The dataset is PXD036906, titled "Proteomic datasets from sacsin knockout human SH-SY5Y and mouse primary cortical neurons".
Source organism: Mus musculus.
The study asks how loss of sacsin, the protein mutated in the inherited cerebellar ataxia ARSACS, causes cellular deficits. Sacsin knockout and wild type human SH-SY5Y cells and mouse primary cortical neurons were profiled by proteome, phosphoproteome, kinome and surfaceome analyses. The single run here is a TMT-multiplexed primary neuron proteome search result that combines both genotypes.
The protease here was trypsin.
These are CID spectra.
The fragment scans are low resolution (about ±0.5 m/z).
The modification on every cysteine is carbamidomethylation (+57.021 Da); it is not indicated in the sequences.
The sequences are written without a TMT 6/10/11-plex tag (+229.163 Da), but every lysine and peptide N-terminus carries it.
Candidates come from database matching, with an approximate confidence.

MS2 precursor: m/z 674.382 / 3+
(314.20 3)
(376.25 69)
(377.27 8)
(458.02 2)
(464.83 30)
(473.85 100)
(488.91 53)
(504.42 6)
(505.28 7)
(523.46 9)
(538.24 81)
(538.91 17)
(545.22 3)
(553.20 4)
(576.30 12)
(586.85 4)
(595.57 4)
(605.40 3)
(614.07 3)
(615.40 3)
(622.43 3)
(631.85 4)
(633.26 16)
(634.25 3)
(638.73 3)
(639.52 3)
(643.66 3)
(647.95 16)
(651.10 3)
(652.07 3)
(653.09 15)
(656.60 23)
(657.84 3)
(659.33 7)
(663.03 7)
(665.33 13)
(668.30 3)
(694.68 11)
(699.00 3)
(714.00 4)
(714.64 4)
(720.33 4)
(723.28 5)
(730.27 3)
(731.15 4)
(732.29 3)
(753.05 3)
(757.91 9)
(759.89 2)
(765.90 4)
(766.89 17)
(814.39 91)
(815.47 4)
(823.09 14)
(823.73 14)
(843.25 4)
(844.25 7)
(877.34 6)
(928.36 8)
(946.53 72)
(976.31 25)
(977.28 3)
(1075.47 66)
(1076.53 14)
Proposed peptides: {"QIDSFGVVPESGSLK": "near certain, 99%"}
Modified residues: only the fixed ones
Chemical formula: C85[13C]8H151N19[15N]2O28
Explained intensity: 75%
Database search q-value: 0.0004
Protein match: Rab11 family-interacting protein 2 (Rab11fip2, G3XA57)
Location: 255-269
Protein's organism: Mus musculus
Neutral mass: 2020.124 Da
What each peak is:
(314.20 3) unassigned
(376.25 69) y1
(377.27 8) y1 isotope
(458.02 2) unassigned
(464.83 30) y7-H2O++
(473.85 100) y7++
(488.91 53) b7++
(504.42 6) unassigned
(505.28 7) unassigned
(523.46 9) y8++
(538.24 81) b8++
(538.91 17) unassigned
(545.22 3) unassigned
(553.20 4) unassigned
(576.30 12) y3
(586.85 4) b9++
(595.57 4) unassigned
(605.40 3) unassigned
(614.07 3) unassigned
(615.40 3) unassigned
(622.43 3) unassigned
(631.85 4) unassigned
(633.26 16) y4
(634.25 3) y4 isotope
(638.73 3) unassigned
(639.52 3) unassigned
(643.66 3) unassigned
(647.95 16) unassigned
(651.10 3) unassigned
(652.07 3) unassigned
(653.09 15) unassigned
(656.60 23) unassigned
(657.84 3) unassigned
(659.33 7) unassigned
(663.03 7) unassigned
(665.33 13) unassigned
(668.30 3) unassigned
(694.68 11) b11++
(699.00 3) unassigned
(714.00 4) unassigned
(714.64 4) unassigned
(720.33 4) y5
(723.28 5) b12++
(730.27 3) unassigned
(731.15 4) unassigned
(732.29 3) unassigned
(753.05 3) unassigned
(757.91 9) b13-H2O++
(759.89 2) unassigned
(765.90 4) unassigned
(766.89 17) b13++ or y13-H2O++
(814.39 91) b14-H2O++
(815.47 4) unassigned
(823.09 14) unassigned
(823.73 14) unassigned
(843.25 4) unassigned
(844.25 7) unassigned
(877.34 6) b6
(928.36 8) y7-H2O
(946.53 72) y7
(976.31 25) b7
(977.28 3) b7 isotope
(1075.47 66) b8
(1076.53 14) b8 isotope